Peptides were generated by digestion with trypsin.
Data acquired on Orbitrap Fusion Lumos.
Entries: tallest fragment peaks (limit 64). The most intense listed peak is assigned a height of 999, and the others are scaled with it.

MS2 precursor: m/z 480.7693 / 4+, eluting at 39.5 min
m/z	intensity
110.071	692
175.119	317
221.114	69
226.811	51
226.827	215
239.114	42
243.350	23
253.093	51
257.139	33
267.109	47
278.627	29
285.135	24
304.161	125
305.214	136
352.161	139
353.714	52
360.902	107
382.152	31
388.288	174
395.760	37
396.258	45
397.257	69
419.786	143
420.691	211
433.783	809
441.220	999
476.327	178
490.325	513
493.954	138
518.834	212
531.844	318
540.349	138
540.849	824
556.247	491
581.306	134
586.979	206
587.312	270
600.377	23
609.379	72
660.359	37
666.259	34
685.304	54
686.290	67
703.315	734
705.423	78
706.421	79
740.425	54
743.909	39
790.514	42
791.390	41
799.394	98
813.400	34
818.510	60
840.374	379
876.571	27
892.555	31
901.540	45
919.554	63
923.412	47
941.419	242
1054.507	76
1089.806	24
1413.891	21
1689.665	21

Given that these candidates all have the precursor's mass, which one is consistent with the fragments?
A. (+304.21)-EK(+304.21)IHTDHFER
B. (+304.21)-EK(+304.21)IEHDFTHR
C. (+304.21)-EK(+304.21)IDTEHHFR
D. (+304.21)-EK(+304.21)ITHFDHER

Which one? D, (+304.21)-EK(+304.21)ITHFDHER.

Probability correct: 99%
Peak identities: 110.071 [imm H], 175.119 [y1], 221.114 [y3(2+)], 239.114 [int(TH)], 253.093 [int(DH)], 257.139 [int(HF-CO)], 267.109 [int(HE)], 278.627 [y4(2+)], 285.135 [int(HF)], 304.161 [y2], 305.214 [whole tag], 352.161 [y5(2+)], 420.691 [y6(2+)], 433.783 [b2(2+)], 441.220 [y3], 490.325 [b3(2+)], 493.954 [b7(3+)], 531.844 [b4-H2O(2+)], 540.849 [b4(2+)], 556.247 [y4], 600.377 [b5-H2O(2+)], 609.379 [b5(2+)], 685.304 [y5-H2O], 686.290 [y5-NH3], 703.315 [y5], 740.425 [b7(2+)], 743.909 [y9(2+)], 840.374 [y6], 923.412 [y7-H2O], 941.419 [y7], 1054.507 [y8]